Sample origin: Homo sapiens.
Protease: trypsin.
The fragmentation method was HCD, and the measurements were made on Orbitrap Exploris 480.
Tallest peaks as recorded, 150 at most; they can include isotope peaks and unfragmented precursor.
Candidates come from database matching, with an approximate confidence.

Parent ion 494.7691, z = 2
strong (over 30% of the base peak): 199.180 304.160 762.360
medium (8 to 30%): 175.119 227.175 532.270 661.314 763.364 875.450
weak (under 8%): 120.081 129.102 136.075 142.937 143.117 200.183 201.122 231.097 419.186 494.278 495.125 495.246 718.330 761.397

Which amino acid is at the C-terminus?
Arginine, written R.

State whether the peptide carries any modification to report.
No, there is none to report.

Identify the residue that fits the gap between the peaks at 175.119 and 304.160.
Here the gap is 129.041, a match for glutamate (E) with its residue mass of 129.043.

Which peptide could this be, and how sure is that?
{"IITELDER": 0.99}

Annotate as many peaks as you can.
- y6, 762.360
- a2, 199.180
- y2, 304.160
- y7, 875.450
- y6 isotope, 763.364
- b2, 227.175
- y1, 175.119
- y5, 661.314
- y4, 532.270
- y3, 419.186
- a2 isotope, 200.183
- TE internal, 231.097

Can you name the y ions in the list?
y1, y2, y3, y4, y5, y6 and y7.

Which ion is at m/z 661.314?
Peak m/z 661.314 -> y5: the last 5 residues (ELDER), charge 1+.

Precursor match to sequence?
Calculated m/z 494.7691 implies an error of 0.0 ppm.

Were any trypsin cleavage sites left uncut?
No site was missed.